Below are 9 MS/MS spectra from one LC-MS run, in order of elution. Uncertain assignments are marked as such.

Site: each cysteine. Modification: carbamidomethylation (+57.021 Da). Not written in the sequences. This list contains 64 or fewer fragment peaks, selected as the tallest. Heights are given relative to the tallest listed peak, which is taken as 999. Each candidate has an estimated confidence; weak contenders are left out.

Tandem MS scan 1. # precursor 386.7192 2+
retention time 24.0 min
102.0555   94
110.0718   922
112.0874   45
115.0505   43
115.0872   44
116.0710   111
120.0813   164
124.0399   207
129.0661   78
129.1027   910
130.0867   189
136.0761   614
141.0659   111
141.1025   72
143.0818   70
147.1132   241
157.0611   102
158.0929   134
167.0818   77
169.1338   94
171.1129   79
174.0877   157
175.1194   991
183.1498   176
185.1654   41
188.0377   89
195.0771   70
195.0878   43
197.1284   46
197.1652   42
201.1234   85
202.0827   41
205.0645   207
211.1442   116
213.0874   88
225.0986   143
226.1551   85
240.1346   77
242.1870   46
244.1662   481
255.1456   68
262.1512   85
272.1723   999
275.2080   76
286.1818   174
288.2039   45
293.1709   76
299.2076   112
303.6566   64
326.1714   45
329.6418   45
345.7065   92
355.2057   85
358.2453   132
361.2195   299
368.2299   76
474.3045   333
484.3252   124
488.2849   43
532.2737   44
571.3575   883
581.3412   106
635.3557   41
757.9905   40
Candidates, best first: {"NSPLVSR": "80%", "none of these": "20%"}
Explained peaks: y1 = 175.12; y2 = 262.15; y3 = 361.22; y4 = 474.30; y5 = 571.36; y5^2 = 286.18; b2 = 202.08; y1-NH3 = 158.09; a2 = 174.09; immonium R-NH3 = 112.09

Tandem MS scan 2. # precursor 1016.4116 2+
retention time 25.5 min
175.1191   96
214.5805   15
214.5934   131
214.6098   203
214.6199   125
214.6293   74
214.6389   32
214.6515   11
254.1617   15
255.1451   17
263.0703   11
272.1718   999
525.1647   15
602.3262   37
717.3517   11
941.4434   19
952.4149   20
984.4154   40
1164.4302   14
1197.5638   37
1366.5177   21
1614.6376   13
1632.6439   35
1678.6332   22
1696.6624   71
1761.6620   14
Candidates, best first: {"DFM[+15.9949]DYM[+15.9949]GAQHSDSKDPR": "90%"}
Calculated mass: 2030.8098 Da
Explained peaks: y1 = 175.12; y2 = 272.17; y5 = 602.33; y6 = 717.35; y8 = 941.44; y11 = 1197.56; b4 = 525.16; y2-H2O = 254.16; y2-NH3 = 255.15; b15-CH4SO = 1696.66; precursor-CH4SO^2 = 984.42; M[+15.9949]D internal = 263.07

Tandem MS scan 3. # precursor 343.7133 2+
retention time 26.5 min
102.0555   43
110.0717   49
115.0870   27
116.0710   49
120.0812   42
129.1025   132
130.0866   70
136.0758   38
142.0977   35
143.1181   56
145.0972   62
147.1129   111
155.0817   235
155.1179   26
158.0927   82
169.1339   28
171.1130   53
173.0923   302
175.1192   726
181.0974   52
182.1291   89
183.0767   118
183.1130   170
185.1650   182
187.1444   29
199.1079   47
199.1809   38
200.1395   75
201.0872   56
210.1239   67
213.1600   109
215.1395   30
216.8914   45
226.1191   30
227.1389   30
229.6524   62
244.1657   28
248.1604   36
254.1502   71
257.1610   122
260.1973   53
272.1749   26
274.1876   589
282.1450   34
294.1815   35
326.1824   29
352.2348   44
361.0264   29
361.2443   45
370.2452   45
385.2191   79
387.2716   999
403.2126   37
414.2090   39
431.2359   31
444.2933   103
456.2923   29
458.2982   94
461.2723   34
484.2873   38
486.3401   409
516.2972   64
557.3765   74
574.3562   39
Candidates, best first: no reliable match

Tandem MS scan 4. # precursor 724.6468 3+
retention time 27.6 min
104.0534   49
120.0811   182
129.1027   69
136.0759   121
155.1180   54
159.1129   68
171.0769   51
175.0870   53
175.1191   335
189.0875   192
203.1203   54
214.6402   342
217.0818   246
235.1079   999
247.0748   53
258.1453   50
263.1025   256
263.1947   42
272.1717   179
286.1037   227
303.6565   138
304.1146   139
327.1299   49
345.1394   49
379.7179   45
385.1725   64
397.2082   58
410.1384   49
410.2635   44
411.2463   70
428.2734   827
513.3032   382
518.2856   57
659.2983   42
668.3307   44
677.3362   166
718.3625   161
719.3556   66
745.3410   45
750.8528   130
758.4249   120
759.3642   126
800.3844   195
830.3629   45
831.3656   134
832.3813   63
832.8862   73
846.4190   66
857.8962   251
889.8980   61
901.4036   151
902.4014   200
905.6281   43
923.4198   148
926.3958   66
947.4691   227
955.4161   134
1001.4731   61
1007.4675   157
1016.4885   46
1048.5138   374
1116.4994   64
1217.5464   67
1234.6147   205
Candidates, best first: {"DFMDYM[+15.9949]GAQHSDSKDPRR": "90%"}
Calculated mass: 2170.9160 Da
Explained peaks: y1 = 175.12; y3 = 428.27; y3^2 = 214.64; y6 = 758.42; y6^2 = 379.72; y12^2 = 677.34; y13^2 = 750.85; y14^2 = 832.38; y15^2 = 889.90; y16^2 = 955.42; b2 = 263.10; y3-H2O = 410.26; y3-NH3 = 411.25; y12-H2O^2 = 668.33; y14-CH4SO^2 = 800.38; y15-CH4SO^2 = 857.90; y16-CH4SO^2 = 923.42; a2 = 235.11; MD internal = 247.07; MDY internal = 410.14; immonium M = 104.05; immonium F = 120.08; immonium Y = 136.08; y14^2+i = 832.89

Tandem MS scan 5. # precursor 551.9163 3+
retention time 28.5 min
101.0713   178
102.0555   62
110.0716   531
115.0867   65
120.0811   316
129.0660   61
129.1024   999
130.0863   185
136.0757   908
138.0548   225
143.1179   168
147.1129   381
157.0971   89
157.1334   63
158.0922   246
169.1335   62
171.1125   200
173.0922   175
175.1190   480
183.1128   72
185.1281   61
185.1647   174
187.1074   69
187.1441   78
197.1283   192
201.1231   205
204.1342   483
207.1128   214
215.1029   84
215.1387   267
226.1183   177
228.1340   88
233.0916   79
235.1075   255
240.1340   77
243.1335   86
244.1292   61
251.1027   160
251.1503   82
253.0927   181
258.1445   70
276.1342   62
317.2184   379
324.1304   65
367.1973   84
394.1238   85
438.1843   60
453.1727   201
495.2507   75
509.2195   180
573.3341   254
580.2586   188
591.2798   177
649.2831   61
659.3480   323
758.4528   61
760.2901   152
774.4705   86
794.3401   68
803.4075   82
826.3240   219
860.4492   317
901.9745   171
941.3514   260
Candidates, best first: {"HDAEVQNM[+15.9949]AFQYGK": "99%"}
Calculated mass: 1652.7253 Da
Explained peaks: y1 = 147.11; y2 = 204.13; y3 = 367.20; y4 = 495.25; b2 = 253.09; b3 = 324.13; b4 = 453.17; b7 = 794.34; y1-H2O = 129.10; y1-NH3 = 130.09; y2-NH3 = 187.11; immonium Q = 101.07; immonium E = 102.06; immonium H = 110.07; immonium F = 120.08; immonium Y = 136.08

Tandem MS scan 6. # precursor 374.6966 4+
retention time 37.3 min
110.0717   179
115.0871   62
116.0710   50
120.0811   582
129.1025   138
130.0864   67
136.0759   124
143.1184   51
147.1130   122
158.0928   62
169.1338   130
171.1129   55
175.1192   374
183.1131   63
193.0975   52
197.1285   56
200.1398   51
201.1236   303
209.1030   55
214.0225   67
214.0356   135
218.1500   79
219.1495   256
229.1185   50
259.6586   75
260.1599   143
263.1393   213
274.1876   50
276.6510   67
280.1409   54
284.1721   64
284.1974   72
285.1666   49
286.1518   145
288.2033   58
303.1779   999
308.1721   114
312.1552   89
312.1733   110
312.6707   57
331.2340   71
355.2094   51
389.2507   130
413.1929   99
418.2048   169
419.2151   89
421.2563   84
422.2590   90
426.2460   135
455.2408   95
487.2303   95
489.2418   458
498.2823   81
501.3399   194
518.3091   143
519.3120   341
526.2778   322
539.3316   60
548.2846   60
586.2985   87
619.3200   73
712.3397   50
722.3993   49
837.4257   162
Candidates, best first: {"LGHFAPVDAVADQR": "99%"}
Calculated mass: 1494.7579 Da
Explained peaks: y1 = 175.12; y2 = 303.18; y3 = 418.20; y4 = 489.24; b2 = 171.11; b3 = 308.17; b4 = 455.24; b5 = 526.28; b7 = 722.40; b8 = 837.43; b8^2 = 419.22; y1-NH3 = 158.09; y2-H2O = 285.17; y2-NH3 = 286.15; a2 = 143.12; a5 = 498.28; PV-CO internal = 169.13; PV internal = 197.13; PVD internal = 312.16; GHFA internal = 413.19; immonium H = 110.07; immonium F = 120.08

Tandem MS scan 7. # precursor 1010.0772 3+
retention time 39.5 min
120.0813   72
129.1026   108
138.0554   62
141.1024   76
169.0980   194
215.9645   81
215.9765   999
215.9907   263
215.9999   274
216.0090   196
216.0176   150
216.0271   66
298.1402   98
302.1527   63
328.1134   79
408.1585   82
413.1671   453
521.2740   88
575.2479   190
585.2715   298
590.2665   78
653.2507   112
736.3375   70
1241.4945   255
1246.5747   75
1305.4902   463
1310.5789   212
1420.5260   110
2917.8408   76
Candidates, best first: no confident match

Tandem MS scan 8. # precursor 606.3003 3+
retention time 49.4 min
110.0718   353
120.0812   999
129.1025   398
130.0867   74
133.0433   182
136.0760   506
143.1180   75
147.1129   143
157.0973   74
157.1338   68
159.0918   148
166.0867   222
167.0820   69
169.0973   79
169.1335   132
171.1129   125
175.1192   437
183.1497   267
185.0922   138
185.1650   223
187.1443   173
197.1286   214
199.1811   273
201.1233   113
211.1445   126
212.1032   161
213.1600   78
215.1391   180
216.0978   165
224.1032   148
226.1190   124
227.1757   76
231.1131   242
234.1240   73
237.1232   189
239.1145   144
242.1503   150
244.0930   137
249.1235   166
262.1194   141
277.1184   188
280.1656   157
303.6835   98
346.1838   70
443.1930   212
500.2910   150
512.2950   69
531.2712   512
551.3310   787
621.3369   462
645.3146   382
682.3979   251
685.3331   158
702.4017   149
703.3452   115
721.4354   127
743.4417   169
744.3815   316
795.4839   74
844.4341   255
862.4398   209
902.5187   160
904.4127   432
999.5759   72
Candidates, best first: {"QLTLSCPLCVNPVCR": "99%"}
Calculated mass: 1815.8794 Da
Explained peaks: y1 = 175.12; y4 = 531.27; y5 = 645.31; y6 = 744.38; y7 = 904.41; b2 = 242.15; b6 = 703.35; b6-H2O = 685.33; immonium C(cam) = 133.04

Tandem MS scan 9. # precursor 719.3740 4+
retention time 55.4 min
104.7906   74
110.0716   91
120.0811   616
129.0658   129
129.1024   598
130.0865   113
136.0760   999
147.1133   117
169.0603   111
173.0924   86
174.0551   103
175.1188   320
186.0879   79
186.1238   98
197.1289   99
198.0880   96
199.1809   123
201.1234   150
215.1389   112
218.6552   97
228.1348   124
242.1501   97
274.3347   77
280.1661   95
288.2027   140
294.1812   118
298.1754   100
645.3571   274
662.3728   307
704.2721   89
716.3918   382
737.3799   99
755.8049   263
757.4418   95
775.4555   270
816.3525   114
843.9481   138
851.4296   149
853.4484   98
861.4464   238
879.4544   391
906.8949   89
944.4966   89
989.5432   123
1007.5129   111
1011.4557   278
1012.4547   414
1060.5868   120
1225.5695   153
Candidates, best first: {"ELRYEGLM[+15.9949]GKPSILTYQYAEDLIR": "90%"}
Calculated mass: 2873.4633 Da
Explained peaks: y1 = 175.12; y2 = 288.20; y5 = 645.36; y6 = 716.39; y7 = 879.45; y8 = 1007.51; b7 = 861.45; b13-NH3^2 = 737.38; b15-H2O^2 = 843.95; a2 = 215.14; PSI-H2O internal = 280.17; PSI internal = 298.18; immonium Y = 136.08

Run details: Experimental condition: material: SDS-PAGE gel band of immunoprecipitate; treatment: immunoprecipitation with monoclonal antibody; extract: antibody pull-down, in-gel digest. Proteins were digested with trypsin. Peptides were fragmented with HCD.